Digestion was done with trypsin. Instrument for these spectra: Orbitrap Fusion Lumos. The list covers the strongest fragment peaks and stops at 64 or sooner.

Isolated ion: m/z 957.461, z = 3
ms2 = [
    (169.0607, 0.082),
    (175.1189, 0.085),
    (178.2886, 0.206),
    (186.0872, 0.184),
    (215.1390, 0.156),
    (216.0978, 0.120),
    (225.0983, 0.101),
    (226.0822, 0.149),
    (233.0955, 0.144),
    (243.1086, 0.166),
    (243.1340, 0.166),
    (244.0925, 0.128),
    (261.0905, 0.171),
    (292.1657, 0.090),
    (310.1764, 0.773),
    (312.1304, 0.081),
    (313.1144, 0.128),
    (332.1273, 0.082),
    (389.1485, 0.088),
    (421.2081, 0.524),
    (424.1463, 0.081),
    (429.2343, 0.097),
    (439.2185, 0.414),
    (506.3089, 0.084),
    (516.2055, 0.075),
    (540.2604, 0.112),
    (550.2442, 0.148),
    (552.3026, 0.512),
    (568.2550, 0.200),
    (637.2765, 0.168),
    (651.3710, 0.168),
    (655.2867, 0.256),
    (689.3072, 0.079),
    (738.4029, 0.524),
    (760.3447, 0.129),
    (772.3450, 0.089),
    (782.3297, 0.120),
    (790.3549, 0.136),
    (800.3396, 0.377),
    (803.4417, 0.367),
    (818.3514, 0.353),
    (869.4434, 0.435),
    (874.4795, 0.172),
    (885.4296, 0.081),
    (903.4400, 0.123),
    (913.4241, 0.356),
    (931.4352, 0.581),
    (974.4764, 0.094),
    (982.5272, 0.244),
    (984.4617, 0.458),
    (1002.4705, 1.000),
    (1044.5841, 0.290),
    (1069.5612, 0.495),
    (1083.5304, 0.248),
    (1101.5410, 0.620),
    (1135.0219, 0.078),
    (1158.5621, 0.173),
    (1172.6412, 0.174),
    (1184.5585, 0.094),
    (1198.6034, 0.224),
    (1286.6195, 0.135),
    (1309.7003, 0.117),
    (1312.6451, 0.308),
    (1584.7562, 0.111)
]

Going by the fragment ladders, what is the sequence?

The 3+ precursor ion, m/z 957.461, has neutral mass 2869.361 Da.

The y-ion series, read from the C-terminus, with a start of 19.018 (water plus a proton):
y2 310.1764: +291.1586 = possibly K + Y
y3 439.2185: +129.0421 = E
y4 552.3026: +113.0841 = L/I
y5 651.3710: +99.0684 = V
y6 738.4029: +87.0319 = S
y7 869.4434: +131.0405 = M
y8 982.5272: +113.0838 = L/I
y9 1069.5612: +87.0340 = S
y10 1198.6034: +129.0422 = E
y11 1312.6451: +114.0417 = N
y 1584.7562: +272.1111 = an unresolved gap
Subtract the last y ion from the whole peptide (MH+): 1285.61 = an unresolved gap

In the b series, reading runs from the N-terminus and begins at a proton (1.007):
b2 243.1340: +242.1267 = possibly E + L/I, or K + N
b 568.2550: +325.1210 = an unresolved gap
b 655.2867: +87.0317 = S
b 818.3514: +163.0647 = Y
b 931.4352: +113.0838 = L/I
b 1002.4705: +71.0353 = A
b 1101.5410: +99.0705 = V
b 1158.5621: +57.0211 = G
b 1286.6195: +128.0574 = Q

The steps fix <242.1267><325.1210>SYLAVGQ<272.1111>NESLMSVLE<291.1586>, where a mass stands for residues that they leave open. I and L are not distinguished.

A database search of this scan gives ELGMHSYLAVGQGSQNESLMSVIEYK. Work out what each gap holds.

- EL: calculated 242.127, observed 242.1267
- GMH: calculated 325.121, observed 325.1210
- GSQ: calculated 272.112, observed 272.1111
- YK: calculated 291.158, observed 291.1586
Calculated mass 2869.363 Da; observed 2869.361 Da.

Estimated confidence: confident
Peak labels: {"310.1764": "y2", "439.2185": "y3", "552.3026": "y4", "651.3710": "y5", "738.4029": "y6", "869.4434": "y7", "982.5272": "y8", "1069.5612": "y9", "1198.6034": "y10", "1312.6451": "y11", "1584.7562": "y14", "885.4296": "y16++", "243.1340": "b2", "568.2550": "b5", "655.2867": "b6", "818.3514": "b7", "931.4352": "b8", "1002.4705": "b9", "1101.5410": "b10", "1158.5621": "b11", "1286.6195": "b12", "292.1657": "y2-H2O", "421.2081": "y3-H2O", "550.2442": "b5-H2O", "637.2765": "b6-H2O", "800.3396": "b7-H2O", "913.4241": "b8-H2O", "984.4617": "b9-H2O", "1083.5304": "b10-H2O", "215.1390": "a2", "540.2604": "a5", "790.3549": "a7", "903.4400": "a8", "974.4764": "a9", "186.0872": "internal GQ", "216.0978": "internal SQ", "225.0983": "internal HS", "226.0822": "internal NE-H2O", "243.1086": "internal QN", "244.0925": "internal NE", "429.2343": "internal SVIE"}